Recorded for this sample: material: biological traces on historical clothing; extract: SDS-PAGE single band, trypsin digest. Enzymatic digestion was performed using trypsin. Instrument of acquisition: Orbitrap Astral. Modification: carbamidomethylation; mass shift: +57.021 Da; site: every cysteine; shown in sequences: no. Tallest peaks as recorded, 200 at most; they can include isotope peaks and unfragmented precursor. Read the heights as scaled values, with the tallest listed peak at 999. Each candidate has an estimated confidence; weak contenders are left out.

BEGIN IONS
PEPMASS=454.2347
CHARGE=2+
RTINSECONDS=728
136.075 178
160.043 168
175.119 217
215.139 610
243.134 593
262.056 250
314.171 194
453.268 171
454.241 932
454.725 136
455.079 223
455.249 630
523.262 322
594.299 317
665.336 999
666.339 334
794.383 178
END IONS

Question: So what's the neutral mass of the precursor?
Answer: Take the m/z, subtract 1.00728, multiply what remains by 2, and you get 906.455 Da.

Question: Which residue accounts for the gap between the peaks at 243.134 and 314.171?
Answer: With a residue mass of 71.037, alanine (A) matches the gap of 71.037.

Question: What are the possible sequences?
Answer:
  LEAAGYQR | very strong, 99%

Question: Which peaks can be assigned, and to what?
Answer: imm Y 136.075, y1 175.119, a2 215.139, b2 243.134, b3 314.171, y4 523.262, y5 594.299, y6 665.336, y6 iso1 666.339, y7 794.383

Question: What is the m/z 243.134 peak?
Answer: The signal at m/z 243.134 is annotated b2: the first 2 residues (LE), charge 1+.

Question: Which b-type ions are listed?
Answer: b2 and b3.

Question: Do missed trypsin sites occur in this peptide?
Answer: Missed sites: 0.

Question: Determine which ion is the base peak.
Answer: m/z: 665.336 | Ion: y6 | Description: the last 6 residues (AAGYQR), charge 1+